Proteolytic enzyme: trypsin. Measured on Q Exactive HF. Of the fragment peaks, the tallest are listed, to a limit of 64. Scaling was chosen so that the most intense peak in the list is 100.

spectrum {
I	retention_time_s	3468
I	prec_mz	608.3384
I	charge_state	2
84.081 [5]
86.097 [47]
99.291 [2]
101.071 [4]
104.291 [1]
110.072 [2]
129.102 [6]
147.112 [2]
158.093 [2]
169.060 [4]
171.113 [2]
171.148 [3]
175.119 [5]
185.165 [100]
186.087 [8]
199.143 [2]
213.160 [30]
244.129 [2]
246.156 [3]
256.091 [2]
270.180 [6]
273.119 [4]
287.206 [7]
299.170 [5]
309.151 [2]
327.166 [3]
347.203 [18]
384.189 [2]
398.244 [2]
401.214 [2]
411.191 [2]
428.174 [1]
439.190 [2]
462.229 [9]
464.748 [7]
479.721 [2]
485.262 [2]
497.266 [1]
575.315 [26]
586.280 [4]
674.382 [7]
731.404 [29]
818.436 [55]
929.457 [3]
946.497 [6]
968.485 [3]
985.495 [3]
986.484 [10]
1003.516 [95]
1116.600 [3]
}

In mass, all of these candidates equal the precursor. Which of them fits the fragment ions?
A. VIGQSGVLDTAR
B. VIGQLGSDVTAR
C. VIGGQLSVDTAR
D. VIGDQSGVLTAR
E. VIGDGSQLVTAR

The answer is A, VIGQSGVLDTAR. Matched b and y ions by option: 13 for A, 10 for B, 9 for C, 8 for D and 8 for E.

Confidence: very high
Fragment annotation:
175.119	y1+
246.156	y2+
347.203	y3+
462.229	y4+
575.315	y5+
674.382	y6+
731.404	y7+
818.436	y8+
946.497	y9+
1003.516	y10+
1116.600	y11+
213.160	b2+
270.180	b3+
158.093	y1-NH3+
464.748	y9-H2O++
986.484	y10-NH3+
185.165	a2+
171.113	int IG
186.087	int GQ
244.129	int SGV
273.119	int GQS
299.170	int IGQ
86.097	L/I immonium
101.071	Q immonium